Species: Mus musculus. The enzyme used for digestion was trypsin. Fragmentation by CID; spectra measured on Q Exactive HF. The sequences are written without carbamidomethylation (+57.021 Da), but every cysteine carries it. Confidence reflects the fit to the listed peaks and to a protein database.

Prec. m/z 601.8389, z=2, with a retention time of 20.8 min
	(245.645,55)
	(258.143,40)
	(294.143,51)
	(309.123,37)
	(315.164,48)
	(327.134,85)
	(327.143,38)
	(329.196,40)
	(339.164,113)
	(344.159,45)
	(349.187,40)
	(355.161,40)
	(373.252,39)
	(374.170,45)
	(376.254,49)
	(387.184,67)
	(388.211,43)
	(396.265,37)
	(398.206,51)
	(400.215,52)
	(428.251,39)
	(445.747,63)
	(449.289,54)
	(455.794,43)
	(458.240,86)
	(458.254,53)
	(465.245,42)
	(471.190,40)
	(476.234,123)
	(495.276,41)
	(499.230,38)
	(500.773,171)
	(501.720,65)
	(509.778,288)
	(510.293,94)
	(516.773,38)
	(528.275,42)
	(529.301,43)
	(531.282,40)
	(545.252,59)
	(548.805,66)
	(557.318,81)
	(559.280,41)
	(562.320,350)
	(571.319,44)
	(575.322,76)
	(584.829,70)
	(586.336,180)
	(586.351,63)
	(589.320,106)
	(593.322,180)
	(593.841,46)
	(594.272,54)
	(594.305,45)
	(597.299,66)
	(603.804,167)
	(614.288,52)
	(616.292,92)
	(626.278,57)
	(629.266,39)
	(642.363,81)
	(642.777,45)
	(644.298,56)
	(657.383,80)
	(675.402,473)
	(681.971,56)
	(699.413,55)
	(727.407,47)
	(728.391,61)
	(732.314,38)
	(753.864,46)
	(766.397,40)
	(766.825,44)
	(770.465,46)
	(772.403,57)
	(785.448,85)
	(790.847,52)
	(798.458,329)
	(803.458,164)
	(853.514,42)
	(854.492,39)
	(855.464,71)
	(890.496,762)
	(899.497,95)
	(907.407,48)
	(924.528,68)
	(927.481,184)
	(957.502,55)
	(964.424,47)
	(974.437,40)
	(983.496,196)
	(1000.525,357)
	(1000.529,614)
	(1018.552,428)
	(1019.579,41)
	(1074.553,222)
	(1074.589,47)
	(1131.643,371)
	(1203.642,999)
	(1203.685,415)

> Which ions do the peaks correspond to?
329.196 (y6-H2O++), 376.254 (y3), 400.215 (b4), 445.747 (y8++), 500.773 (y9-H2O++), 509.778 (y9++), 528.275 (b5), 557.318 (y10-H2O++), 562.320 (y5), 593.322 (p-NH3++), 657.383 (y6-H2O), 675.402 (y6), 785.448 (y7-H2O), 803.458 (y7), 890.496 (y8), 1000.529 (y9-H2O), 1018.552 (y9), 1131.643 (y10)

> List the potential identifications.
ALQSQLADTKK
Chance of being right: 0.99

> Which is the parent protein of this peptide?
Myosin-10 (Myh10, Q61879), residues 1368 to 1378.

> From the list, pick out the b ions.
b4 and b5.

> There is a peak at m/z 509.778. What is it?
The signal at m/z 509.778 corresponds to y9++, namely the last 9 residues (QSQLADTKK), charge 2+.